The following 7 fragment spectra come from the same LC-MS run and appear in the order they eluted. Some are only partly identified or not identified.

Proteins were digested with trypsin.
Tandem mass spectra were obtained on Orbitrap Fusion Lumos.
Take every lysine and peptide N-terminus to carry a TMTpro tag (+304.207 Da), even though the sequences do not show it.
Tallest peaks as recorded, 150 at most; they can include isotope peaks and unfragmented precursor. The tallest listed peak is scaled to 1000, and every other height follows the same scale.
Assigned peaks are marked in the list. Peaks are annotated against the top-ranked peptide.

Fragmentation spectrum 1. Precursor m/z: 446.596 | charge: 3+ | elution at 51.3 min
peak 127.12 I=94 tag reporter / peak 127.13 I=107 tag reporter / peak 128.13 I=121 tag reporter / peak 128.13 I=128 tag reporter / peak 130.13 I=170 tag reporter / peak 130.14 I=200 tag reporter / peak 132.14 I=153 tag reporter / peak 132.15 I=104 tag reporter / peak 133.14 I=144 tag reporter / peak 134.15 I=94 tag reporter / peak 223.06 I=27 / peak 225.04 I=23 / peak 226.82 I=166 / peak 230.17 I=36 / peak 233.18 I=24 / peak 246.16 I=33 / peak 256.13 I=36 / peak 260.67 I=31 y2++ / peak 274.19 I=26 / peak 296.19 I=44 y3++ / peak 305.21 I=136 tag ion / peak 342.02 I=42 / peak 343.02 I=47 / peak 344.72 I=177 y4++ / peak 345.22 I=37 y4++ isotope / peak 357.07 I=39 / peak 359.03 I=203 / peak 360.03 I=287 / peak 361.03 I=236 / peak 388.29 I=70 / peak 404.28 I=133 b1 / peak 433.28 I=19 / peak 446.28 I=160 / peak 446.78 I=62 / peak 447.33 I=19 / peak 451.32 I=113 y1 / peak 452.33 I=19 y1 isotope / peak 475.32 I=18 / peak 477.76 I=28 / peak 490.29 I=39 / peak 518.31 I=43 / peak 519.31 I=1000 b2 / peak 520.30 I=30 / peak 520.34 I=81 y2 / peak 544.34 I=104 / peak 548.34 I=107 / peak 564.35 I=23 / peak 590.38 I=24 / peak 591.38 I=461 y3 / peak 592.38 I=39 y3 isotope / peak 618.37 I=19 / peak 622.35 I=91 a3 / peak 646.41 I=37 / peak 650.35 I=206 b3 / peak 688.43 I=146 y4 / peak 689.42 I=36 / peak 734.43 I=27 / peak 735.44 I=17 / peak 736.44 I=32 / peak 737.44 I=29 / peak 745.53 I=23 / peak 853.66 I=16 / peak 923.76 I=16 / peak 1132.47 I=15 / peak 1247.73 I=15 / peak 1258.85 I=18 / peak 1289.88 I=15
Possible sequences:
1. VDMPAS[Dehydrated]K - high, 90%
Protein match: Small ribosomal subunit protein uS8 (rpsH, Q6MJ26)
Protein positions: 22-28
Organism: Bdellovibrio bacteriovorus
Order taken from the database: none

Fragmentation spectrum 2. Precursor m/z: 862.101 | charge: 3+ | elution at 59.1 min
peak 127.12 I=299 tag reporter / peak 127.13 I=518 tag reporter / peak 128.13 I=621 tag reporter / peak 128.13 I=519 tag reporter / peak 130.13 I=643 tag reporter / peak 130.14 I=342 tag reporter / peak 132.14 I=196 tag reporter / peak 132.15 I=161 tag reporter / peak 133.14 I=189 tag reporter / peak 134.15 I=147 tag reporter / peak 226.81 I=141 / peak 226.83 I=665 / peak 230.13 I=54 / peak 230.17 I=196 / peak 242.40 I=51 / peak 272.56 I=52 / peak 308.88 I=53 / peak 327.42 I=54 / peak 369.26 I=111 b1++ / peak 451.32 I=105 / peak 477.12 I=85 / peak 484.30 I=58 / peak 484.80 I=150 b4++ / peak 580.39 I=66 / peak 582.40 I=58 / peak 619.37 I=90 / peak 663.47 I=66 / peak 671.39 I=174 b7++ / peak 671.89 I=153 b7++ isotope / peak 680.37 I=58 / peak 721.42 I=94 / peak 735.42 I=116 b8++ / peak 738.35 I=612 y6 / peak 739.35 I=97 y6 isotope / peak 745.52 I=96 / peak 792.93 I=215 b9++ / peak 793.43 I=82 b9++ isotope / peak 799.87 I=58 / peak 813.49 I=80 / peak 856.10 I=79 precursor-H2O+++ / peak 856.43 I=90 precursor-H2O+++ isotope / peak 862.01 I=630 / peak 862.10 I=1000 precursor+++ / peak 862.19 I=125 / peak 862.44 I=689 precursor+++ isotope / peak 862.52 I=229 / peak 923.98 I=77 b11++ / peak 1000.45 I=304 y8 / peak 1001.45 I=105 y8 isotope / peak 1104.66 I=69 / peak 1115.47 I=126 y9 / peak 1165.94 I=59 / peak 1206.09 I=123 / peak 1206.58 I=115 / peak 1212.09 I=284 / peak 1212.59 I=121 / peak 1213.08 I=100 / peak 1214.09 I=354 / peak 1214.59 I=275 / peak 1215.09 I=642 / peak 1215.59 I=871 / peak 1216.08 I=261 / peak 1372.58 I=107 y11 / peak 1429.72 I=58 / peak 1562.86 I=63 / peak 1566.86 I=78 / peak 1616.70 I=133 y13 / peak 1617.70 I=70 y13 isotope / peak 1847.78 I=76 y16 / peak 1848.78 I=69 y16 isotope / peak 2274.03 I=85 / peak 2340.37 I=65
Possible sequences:
1. KGSSPFEQDFDSQNYAR - high, 90%
Protein match: Uncharacterized protein (Bd0551, Q6MQC4)
Protein positions: 46-62
Organism: Bdellovibrio bacteriovorus
Order taken from the database: G2-S4, P5-F6, F10-D11, S12-R17

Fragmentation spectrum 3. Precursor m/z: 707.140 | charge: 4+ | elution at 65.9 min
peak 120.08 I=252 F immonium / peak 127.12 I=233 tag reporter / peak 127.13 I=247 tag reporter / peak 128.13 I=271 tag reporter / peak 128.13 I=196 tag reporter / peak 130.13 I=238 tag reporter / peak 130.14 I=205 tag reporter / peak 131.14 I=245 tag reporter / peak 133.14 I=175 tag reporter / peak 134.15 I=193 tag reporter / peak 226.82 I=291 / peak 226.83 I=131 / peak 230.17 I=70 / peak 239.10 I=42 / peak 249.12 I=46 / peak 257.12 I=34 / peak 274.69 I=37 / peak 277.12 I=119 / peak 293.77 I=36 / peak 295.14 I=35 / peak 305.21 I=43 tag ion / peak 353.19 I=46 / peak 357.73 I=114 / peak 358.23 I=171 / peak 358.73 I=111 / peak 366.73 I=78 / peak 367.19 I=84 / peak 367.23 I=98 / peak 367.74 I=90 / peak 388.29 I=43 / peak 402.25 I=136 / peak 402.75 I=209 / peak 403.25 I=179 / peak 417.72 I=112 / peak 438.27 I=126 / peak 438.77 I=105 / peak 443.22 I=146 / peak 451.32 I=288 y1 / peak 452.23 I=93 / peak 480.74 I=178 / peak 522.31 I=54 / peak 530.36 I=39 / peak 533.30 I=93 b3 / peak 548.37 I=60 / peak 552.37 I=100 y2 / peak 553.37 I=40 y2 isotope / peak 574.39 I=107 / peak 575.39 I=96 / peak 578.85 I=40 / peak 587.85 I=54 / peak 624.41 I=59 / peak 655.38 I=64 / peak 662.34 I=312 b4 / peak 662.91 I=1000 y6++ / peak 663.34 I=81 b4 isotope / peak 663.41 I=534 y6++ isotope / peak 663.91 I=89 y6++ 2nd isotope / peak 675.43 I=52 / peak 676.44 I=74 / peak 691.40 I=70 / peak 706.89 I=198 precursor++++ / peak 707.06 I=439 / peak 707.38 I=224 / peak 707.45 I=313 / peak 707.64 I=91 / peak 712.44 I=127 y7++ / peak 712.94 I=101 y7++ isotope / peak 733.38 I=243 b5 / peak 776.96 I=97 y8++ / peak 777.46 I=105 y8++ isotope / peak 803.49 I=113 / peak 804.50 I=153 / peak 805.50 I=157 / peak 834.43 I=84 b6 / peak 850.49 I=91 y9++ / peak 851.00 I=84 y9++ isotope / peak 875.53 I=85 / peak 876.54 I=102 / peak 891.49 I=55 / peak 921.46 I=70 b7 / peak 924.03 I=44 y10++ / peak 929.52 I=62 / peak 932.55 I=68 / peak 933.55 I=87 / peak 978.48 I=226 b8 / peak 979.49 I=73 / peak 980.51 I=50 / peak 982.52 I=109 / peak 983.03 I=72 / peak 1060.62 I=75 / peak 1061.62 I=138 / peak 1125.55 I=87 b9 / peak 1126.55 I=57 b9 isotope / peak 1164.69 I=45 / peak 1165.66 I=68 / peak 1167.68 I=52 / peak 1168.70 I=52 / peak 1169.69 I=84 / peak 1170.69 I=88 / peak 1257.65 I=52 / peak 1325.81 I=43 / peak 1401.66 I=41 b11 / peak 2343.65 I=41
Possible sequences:
1. NGGEATSGFFEVPKNETK picked at isotope +1 - very high, 99%
Order taken from the database: N1-G3, P13-E16

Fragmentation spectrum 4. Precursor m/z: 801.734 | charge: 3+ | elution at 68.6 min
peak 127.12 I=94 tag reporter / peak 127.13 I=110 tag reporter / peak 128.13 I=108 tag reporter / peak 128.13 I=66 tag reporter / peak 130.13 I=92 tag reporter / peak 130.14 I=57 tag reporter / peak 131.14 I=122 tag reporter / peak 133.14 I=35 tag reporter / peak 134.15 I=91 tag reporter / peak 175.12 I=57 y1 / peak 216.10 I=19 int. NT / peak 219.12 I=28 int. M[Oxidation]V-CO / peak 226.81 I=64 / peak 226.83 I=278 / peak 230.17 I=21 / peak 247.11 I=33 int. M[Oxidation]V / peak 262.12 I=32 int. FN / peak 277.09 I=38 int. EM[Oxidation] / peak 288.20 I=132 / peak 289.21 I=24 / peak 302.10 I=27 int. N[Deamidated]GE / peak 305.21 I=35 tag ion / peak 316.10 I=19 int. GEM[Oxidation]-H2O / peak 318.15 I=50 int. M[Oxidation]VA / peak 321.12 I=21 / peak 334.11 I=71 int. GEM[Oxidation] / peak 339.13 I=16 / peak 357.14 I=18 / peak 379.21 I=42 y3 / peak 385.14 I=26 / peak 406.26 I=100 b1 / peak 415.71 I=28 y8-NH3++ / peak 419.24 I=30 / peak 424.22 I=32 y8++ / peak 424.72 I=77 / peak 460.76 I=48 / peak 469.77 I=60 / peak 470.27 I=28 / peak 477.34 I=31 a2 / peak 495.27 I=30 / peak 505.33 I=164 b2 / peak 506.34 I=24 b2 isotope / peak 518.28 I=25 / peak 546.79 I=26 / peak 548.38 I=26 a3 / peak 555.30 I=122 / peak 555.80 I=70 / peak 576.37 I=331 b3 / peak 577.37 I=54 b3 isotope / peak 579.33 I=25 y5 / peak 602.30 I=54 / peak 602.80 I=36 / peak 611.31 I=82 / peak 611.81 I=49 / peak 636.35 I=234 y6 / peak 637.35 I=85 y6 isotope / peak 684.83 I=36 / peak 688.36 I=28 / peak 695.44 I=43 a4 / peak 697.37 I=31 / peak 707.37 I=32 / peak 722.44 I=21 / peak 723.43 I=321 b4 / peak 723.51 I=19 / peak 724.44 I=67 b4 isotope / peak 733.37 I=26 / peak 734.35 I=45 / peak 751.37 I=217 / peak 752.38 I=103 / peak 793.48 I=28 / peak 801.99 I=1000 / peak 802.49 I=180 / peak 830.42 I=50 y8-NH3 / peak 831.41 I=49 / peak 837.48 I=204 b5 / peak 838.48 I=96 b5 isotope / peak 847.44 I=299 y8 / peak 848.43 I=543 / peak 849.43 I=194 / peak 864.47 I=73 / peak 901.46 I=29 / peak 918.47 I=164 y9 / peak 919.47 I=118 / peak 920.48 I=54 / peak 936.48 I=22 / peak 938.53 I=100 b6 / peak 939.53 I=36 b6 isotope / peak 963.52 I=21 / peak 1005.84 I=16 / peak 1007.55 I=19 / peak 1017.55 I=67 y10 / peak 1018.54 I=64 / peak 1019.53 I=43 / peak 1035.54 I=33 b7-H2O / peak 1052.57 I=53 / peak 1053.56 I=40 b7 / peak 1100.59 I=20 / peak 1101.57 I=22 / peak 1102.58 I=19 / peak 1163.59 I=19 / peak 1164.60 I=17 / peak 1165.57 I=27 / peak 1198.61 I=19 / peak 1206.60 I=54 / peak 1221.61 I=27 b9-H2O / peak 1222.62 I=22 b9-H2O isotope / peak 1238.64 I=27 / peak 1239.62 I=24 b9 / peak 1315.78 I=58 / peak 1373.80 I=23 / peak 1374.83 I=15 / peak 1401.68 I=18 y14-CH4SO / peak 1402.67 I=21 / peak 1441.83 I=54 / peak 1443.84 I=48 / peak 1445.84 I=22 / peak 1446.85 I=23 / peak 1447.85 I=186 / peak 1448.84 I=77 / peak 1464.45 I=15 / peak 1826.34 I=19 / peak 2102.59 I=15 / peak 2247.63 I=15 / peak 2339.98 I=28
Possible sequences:
1. TVAFNTN[Deamidated]GEM[Oxidation]VAPNGSIGFR - low, 45%
2. TVAFNTNGEM[Oxidation]VAPN[Deamidated]GSIGFR - very low, 35%

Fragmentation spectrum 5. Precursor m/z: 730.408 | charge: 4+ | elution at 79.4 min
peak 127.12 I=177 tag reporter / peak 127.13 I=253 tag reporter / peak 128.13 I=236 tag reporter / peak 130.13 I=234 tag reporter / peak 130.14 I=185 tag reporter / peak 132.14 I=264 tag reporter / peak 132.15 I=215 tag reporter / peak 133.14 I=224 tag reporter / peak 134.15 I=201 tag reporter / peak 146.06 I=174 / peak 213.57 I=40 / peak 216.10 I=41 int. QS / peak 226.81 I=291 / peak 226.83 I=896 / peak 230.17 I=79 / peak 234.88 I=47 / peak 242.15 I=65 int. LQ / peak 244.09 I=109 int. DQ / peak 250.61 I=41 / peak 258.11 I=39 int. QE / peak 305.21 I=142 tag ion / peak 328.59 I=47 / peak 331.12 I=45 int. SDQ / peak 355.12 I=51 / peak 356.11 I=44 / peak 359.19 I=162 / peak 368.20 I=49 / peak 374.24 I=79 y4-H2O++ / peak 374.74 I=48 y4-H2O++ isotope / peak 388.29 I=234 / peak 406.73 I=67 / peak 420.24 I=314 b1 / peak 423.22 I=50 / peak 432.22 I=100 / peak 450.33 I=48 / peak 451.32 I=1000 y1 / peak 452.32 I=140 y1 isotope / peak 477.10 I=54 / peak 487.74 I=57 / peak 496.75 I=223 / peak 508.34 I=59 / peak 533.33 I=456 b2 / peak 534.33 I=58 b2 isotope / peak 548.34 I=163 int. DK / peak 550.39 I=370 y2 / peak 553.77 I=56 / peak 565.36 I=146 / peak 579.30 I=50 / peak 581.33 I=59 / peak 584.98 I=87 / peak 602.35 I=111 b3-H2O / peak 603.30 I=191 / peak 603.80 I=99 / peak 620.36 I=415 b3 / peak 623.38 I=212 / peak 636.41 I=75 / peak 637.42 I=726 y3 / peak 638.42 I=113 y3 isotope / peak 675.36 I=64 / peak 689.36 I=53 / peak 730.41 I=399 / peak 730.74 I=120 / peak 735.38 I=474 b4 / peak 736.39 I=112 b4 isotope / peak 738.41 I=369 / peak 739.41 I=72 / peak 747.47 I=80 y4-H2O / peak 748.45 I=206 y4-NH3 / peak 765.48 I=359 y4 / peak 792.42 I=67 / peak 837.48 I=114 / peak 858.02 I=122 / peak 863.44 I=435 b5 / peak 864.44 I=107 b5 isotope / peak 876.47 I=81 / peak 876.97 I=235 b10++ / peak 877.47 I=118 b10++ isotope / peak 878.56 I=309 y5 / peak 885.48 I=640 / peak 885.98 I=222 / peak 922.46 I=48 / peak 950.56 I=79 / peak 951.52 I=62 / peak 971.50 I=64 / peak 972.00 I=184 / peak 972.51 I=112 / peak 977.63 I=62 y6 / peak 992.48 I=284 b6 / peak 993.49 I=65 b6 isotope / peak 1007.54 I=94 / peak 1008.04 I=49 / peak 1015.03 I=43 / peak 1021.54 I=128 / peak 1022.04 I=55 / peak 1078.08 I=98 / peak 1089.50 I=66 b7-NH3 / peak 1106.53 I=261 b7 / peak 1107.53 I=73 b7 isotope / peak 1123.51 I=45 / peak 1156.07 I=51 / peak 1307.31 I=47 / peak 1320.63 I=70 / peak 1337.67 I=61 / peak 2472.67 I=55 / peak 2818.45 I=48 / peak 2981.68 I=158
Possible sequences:
1. DISDQENVDKWVLQSVK picked at isotope +3 - high, 90%
Protein match: Uncharacterized protein (Bd3582, Q6MHG3)
Protein positions: 103-119
Organism: Bdellovibrio bacteriovorus
Order taken from the database: V8-K10

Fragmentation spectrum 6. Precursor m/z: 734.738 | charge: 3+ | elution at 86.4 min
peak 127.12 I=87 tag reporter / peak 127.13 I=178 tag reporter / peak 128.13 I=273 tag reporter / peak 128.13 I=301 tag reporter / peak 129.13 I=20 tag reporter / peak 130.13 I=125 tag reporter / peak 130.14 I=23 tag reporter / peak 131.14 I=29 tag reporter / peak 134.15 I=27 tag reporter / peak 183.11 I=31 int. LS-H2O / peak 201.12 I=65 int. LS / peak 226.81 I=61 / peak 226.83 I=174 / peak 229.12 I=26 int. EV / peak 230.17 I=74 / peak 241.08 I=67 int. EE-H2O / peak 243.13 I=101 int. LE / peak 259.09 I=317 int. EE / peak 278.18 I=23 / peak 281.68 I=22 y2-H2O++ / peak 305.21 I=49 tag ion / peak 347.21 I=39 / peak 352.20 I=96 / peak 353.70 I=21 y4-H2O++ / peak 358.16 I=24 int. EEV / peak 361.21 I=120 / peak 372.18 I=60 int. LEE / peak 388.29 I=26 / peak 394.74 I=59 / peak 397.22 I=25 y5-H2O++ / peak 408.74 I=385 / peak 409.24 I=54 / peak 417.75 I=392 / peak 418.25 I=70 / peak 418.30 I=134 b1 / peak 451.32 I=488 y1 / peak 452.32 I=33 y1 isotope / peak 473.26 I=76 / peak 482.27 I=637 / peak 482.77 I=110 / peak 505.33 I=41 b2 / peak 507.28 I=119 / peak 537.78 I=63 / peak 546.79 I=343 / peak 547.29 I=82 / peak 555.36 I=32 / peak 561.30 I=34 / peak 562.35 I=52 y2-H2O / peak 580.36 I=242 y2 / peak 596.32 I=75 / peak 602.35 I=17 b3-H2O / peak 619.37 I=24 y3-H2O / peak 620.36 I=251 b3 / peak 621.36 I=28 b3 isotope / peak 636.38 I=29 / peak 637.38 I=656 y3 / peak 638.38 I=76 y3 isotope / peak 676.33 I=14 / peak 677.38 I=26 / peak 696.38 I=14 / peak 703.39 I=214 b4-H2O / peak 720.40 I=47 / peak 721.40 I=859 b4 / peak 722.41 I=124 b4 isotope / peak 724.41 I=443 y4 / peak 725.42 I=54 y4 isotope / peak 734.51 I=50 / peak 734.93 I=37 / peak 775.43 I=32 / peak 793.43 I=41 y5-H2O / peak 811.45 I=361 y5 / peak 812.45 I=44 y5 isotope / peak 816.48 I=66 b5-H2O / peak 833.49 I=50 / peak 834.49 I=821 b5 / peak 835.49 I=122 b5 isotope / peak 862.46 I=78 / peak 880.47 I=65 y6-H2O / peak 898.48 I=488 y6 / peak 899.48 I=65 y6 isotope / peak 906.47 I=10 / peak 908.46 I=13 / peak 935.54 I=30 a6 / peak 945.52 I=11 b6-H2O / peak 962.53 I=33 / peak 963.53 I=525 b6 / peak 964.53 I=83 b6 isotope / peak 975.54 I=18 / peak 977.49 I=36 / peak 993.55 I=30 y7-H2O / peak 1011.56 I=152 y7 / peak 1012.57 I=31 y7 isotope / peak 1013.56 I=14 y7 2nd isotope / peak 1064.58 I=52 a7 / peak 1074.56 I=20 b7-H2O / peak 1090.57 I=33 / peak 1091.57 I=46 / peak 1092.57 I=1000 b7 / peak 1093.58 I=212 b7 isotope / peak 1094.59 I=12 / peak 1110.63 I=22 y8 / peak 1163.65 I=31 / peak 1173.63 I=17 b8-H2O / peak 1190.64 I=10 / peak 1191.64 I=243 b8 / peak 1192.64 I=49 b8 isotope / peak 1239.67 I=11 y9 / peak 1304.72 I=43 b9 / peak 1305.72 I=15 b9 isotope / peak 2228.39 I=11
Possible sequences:
1. LSDTLEEVLSSSGEK - very high, 99%
Order taken from the database: none

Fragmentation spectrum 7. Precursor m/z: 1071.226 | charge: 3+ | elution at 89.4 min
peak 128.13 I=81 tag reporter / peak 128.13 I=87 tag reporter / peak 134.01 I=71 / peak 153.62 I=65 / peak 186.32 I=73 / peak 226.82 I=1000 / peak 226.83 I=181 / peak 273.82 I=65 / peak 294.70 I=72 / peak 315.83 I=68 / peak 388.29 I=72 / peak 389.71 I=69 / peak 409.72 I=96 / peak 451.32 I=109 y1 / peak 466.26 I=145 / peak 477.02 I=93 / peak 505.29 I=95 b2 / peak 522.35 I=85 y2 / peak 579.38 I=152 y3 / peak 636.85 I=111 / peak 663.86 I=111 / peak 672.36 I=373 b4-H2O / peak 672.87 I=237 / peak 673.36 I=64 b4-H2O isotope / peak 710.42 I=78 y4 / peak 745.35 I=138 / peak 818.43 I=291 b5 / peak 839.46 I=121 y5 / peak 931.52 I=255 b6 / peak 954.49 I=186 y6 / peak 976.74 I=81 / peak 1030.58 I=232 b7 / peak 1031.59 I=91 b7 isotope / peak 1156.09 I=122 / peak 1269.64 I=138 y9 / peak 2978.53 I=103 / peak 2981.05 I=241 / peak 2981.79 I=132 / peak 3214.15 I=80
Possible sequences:
1. AEGQQLVNQAMGGILQDSIN[Deamidated]EMGAK - high, 90%
Order taken from the database: A1-E2, G3-Q5, N8-Q16, D17-I19